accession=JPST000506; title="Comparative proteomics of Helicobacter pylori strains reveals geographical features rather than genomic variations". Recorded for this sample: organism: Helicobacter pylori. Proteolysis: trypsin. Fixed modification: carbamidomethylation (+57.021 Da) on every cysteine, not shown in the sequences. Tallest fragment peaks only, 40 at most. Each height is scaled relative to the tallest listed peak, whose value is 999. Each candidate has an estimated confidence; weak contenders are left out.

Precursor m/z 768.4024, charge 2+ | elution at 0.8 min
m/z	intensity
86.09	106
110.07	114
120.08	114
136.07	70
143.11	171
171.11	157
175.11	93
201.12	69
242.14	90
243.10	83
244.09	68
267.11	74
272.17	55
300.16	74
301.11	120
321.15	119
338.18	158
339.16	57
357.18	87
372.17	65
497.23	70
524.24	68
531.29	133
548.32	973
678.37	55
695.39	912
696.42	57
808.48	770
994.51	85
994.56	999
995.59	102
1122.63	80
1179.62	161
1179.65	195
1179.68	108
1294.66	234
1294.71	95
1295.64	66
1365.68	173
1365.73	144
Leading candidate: GIADGQWLFPIYR (prob. 99%)
Mods: none | Molecular formula: C74H106N18O18
Explained peaks: [(338.18, "y2"), (548.32, "y4"), (695.39, "y5"), (808.48, "y6"), (994.56, "y7"), (1122.63, "y8"), (1179.62, "y9"), (1294.66, "y10"), (1365.68, "y11"), (357.18, "b4"), (531.29, "y4-NH3"), (678.37, "y5-NH3"), (339.16, "b4-H2O"), (524.24, "b6-H2O"), (372.17, "int. GQW"), (120.08, "immonium F")]